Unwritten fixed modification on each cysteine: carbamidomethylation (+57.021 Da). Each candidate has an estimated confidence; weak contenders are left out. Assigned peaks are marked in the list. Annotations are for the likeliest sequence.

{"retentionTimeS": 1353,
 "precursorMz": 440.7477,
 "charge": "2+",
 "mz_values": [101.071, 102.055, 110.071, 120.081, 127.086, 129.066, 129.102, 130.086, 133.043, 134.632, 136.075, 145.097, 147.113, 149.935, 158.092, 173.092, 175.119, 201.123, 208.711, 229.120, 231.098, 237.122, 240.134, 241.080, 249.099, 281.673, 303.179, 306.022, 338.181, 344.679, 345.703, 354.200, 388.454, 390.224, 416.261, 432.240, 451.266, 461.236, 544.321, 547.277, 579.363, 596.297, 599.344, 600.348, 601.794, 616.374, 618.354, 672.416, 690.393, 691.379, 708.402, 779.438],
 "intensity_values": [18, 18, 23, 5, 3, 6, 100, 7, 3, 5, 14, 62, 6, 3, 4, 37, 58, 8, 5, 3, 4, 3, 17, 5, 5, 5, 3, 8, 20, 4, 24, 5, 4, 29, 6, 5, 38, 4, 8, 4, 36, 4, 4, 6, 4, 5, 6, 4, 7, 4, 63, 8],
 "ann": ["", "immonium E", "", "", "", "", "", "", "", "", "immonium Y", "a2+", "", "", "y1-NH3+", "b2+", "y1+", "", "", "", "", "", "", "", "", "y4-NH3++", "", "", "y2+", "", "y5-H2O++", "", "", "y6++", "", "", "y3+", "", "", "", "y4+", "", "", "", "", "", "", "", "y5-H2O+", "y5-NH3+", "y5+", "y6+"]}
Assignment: TAEKLYR, probability 0.99
Modified residues: none | Chemical formula: C39H65N11O12 | Precursor error: -0.6 ppm | Share of listed intensity explained: 58% | Cleavages seen: 6 of 6 | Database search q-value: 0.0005 | Protein: GTPase-activating protein and VPS9 domain-containing protein 1 (GAPVD1, Q14C86) | Protein's organism: Homo sapiens | Precursor neutral mass: 879.481 Da | Order not shown by the fragments: none

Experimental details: The sample was prepared from Homo sapiens. Sample details: run type: fraction series; material: kidney cortex biopsy, pooled; fraction: gel slice 05. Protein digestion was performed with trypsin. Acquisition instrument: Q Exactive HF.